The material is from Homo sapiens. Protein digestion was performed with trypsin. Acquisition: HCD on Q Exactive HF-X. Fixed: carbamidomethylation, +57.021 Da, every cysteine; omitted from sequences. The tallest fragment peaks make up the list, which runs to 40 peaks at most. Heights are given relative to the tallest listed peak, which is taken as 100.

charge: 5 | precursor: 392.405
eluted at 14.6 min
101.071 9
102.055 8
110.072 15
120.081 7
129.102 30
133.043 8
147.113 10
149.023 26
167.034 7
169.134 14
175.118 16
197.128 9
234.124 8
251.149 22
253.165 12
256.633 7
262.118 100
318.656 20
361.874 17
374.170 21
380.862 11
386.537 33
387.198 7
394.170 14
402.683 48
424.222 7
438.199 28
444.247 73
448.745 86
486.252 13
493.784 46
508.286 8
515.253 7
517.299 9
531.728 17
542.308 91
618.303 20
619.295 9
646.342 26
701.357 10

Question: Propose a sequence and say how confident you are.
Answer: LHHACQGAPVLRPSVCR (99%)

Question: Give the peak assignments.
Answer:
m/z 101.071: immonium Q
m/z 110.072: immonium H
m/z 133.043: immonium C(cam)
m/z 169.134: internal PV-CO
m/z 175.118: y(1)
m/z 197.128: internal PV
m/z 251.149: b(2)
m/z 361.874: y(9)(3+)
m/z 374.170: b(6)(2+)
m/z 394.170: b(7)-NH3(2+)
m/z 402.683: b(7)(2+)
m/z 438.199: b(8)(2+)
m/z 444.247: y(7)(2+)
m/z 493.784: y(8)(2+)
m/z 542.308: y(9)(2+)
m/z 618.303: y(5)

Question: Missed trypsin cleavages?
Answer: No site was missed.

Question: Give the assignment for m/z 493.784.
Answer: The identity of the m/z 493.784 peak is y(8)(2+): the last 8 residues (VLRPSVCR), charge 2+.

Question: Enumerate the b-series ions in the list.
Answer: b2, b6, b7 and b8.